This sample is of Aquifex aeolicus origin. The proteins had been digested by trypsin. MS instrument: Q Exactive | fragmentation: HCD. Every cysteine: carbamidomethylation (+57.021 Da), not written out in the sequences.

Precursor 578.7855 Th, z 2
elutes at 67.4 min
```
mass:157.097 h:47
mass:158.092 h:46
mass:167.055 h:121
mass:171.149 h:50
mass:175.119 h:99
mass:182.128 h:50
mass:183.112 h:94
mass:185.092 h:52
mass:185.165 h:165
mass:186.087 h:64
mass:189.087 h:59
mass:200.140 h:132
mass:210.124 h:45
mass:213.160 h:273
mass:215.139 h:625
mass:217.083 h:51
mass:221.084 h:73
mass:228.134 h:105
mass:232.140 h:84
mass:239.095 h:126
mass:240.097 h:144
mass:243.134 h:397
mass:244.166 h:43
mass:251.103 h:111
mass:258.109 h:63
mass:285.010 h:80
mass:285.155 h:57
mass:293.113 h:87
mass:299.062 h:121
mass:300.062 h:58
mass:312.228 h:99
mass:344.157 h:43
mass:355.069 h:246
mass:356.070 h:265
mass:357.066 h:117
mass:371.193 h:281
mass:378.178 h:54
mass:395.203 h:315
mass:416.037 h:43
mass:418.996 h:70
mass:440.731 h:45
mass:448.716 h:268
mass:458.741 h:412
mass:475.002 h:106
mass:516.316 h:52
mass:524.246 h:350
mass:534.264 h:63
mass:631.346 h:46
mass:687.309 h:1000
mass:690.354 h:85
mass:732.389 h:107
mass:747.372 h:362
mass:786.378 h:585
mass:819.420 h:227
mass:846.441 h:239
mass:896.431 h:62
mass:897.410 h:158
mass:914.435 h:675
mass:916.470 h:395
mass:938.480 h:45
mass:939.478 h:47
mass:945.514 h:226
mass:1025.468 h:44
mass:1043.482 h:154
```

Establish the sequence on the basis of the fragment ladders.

In neutral form, the 2+ precursor at m/z 578.7855 has a mass of 1155.556 Da.

y ions, from the C-terminus, starting at water plus a proton (19.018):
y1 175.119: +156.101 = R
y2 232.140: +57.021 = G
y3 395.203: +163.063 = Y
y4 524.246: +129.043 = E
y5 687.309: +163.063 = Y
y6 786.378: +99.069 = V
y7 914.435: +128.057 = Q
y8 1043.482: +129.047 = E
What remains between the final y ion and the whole peptide (MH+)? 113.08 = L/I

b series, read from the N-terminus, starting from a proton (1.007):
b2 243.134: +242.127 = possibly E + L/I, or K + N (order not shown)
b3 371.193: +128.059 = Q

The peptide LEQVYEYGR is the match, with a theoretical mass of 1155.556 Da. The mass differences alone cannot distinguish L from I.

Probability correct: 0.99
Labelled peaks: 158.092 (y1-NH3) | 175.119 (y1) | 200.140 (internal QV-CO) | 215.139 (a2) | 228.134 (internal QV) | 232.140 (y2) | 240.097 (internal EQ-H2O) | 243.134 (b2) | 258.109 (internal EQ) | 293.113 (internal YE) | 344.157 (y5++) | 371.193 (b3) | 378.178 (y3-NH3) | 395.203 (y3) | 448.716 (y7-H2O++) | 524.246 (y4) | 687.309 (y5) | 786.378 (y6) | 896.431 (y7-H2O) | 897.410 (y7-NH3) | 914.435 (y7) | 1025.468 (y8-H2O) | 1043.482 (y8)